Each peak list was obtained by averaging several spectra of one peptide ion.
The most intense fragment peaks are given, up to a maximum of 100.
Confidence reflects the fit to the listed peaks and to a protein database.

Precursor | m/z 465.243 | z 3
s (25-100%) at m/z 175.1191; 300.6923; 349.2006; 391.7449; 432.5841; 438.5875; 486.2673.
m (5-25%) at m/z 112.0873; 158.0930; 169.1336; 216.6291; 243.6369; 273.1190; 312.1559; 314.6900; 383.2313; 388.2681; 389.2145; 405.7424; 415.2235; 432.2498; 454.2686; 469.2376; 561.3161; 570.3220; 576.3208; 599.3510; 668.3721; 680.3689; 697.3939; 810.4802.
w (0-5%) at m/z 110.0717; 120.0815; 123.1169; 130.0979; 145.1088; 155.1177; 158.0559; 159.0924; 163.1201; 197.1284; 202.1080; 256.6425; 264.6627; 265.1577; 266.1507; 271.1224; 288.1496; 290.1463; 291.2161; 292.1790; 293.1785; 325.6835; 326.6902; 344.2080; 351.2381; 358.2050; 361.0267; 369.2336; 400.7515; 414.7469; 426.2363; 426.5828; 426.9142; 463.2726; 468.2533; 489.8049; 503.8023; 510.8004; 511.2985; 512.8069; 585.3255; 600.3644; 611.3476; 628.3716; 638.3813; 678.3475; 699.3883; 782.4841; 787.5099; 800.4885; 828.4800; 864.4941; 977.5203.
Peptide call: (itraq4)-MRPVS(ph)LPVDR
Match probability: 99%
Modified residues: an iTRAQ 4-plex tag on the N-terminus and phosphorylation on S5; Calculated mass: 1392.7071 Da; Intensity explained: 68%; Bonds covered: 8 of 9; Protein's organism: Mus musculus; Order not shown by the fragments: M1-R2
Ions assigned:
112.0873,immonium R-NH3
145.1088,tag ion
158.0930,y1-NH3
169.1336,internal-PV-CO
175.1191,y1
197.1284,internal-PV
216.6291,b2++
243.6369,y4++
256.6425,b3-NH3++
265.1577,b3++
273.1190,y2-NH3
290.1463,y2
312.1559,internal-PVD
314.6900,b4++
349.2006,b5-H3PO4++
389.2145,y3
405.7424,b6-H3PO4++
415.2235,b2-NH3
432.2498,b2
432.5841,parent-H3PO4+++
454.2686,b7-H3PO4++
468.2533,y4-H2O
469.2376,y4-NH3
486.2673,y4
503.8023,b8-H3PO4++
510.8004,y9-H3PO4++
511.2985,b3-H2O
561.3161,b9-H3PO4++
599.3510,y5
600.3644,y5 13C
611.3476,b4-NH3
628.3716,b4
668.3721,y6-H3PO4
697.3939,b5-H3PO4
810.4802,b6-H3PO4
864.4941,y8-H3PO4

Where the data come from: The sample was obtained from Mus musculus. Ion dissociation was performed by HCD.